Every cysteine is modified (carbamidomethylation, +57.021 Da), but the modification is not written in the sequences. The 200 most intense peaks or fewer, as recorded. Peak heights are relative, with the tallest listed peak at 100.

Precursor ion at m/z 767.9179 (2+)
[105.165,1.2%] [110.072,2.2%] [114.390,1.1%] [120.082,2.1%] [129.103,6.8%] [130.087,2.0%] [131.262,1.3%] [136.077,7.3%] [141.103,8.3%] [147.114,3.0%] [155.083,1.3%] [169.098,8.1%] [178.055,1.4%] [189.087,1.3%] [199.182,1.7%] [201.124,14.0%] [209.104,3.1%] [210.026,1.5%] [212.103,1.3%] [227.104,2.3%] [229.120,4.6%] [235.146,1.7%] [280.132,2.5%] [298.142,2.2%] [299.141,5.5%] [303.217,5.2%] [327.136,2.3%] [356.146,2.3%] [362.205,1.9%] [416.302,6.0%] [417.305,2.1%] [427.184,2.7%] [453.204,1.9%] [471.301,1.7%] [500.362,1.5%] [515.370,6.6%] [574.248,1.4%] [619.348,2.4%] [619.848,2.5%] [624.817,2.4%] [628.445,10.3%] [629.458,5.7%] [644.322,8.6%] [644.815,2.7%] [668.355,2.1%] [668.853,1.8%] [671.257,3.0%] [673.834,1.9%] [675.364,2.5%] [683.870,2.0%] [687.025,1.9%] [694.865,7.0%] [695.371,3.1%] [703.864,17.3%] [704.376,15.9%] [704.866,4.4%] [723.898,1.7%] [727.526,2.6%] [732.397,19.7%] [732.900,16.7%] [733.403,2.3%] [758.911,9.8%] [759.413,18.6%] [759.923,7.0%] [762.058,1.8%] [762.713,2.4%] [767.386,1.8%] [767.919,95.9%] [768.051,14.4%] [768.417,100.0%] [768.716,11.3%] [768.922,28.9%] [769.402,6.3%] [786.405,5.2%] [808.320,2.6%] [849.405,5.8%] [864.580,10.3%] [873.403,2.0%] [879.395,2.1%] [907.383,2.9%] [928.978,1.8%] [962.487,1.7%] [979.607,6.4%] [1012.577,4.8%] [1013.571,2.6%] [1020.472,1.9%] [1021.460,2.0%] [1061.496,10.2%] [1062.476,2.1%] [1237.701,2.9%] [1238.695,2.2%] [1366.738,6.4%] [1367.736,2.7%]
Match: APEEEDHVLVLRK - 0.99
Chemical formula: C67H111N19O22; Mass error: +4.0 ppm; Share of listed intensity explained: 67%; Protein: Protein disulfide-isomerase (P4HB, P07237); Residues: 19-31; Precursor neutral mass: 1533.821 Da; Order taken from the database: none
Fragment assignments: 147.114 [y1], 303.217 [y2], 416.302 [y3], 515.370 [y4], 628.445 [y5], 727.526 [y6], 864.580 [y7], 979.607 [y8], 1237.701 [y10], 619.348 [y10(2+)], 1366.738 [y11], 683.870 [y11(2+)], 732.397 [y12(2+)], 169.098 [b2], 298.142 [b3], 427.184 [b4], 671.257 [b6], 808.320 [b7], 907.383 [b8], 1020.472 [b9], 694.865 [b12(2+)], 129.103 [y1-H2O], 130.087 [y1-NH3], 675.364 [y11-NH3(2+)], 723.898 [y12-NH3(2+)], 280.132 [b3-H2O], 141.103 [a2], 758.911 [p-H2O(2+)], 759.413 [p-NH3(2+)], 767.919 [p(2+)], 227.104 [int. PE], 356.146 [int. PEE], 110.072 [immonium H], 417.305 [y3 M+1], 619.848 [y10(2+) M+1], 695.371 [b12(2+) M+1], 732.900 [y12(2+) M+1], 733.403 [y12(2+) M+2], 768.417 [p(2+) M+1], 768.922 [p(2+) M+2], 1238.695 [y10 M+1], 1367.736 [y11 M+1]

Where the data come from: The sample is from Homo sapiens. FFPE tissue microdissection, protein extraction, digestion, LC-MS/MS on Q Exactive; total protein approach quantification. The sample: material: colorectal tissue, microdissected cells (FFPE); clinical group: adenoma. The peptide ions were fragmented by HCD.